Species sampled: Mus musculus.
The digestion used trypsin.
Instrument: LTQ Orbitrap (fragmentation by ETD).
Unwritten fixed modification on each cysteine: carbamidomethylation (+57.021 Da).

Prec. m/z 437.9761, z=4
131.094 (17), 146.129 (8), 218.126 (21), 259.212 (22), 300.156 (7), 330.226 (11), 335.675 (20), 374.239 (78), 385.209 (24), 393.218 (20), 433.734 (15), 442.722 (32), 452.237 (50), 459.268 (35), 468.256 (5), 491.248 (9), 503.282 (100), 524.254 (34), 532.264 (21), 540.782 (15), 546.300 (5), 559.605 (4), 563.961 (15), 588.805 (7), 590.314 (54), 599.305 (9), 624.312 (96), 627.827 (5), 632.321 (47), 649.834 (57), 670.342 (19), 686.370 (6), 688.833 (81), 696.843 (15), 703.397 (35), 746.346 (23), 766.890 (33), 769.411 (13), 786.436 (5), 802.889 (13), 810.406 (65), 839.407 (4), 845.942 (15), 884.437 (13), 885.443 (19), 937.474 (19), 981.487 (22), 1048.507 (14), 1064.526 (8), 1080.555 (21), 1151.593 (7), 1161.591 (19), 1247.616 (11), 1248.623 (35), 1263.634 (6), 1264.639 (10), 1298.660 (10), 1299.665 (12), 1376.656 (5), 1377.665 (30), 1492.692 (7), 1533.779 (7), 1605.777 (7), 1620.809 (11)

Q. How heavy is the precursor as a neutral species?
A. 1747.875 Da, which is the difference m/z − 1.00728 multiplied by 4.

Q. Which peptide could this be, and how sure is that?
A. KLDESIYDVAFHPSK (high)

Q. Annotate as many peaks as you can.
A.
131.09	z(1)
146.13	c(1)
218.13	z(2)
259.21	c(2)
300.16	z(5)++
335.68	z(6)++
374.24	c(3)
385.21	z(7)++
433.73	c(7)++
442.72	z(8)++
452.24	z(4)
468.26	y(4)
491.25	c(8)++
503.28	c(4)
524.25	z(9)++
540.78	c(9)++
590.31	c(5)
599.31	z(5)
624.31	z(11)++
649.83	c(11)++
670.34	z(6)
688.83	z(12)++
703.40	c(6)
746.35	z(13)++
766.89	c(13)++
769.41	z(7)
802.89	z(14)++
810.41	c(14)++
884.44	z(8)
885.44	z(8)+H
981.49	c(8)
1048.51	z(9)+H
1080.56	c(9)
1151.59	c(10)
1161.59	z(10)+H
1247.62	z(11)
1248.62	z(11)+H
1263.63	y(11)
1298.66	c(11)
1299.67	c(11) isotope
1376.66	z(12)
1377.67	z(12)+H
1492.69	z(13)+H
1605.78	z(14)+H

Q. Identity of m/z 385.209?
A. m/z 385.209 is z(7)++: the last 7 residues (VAFHPSK), charge 2+.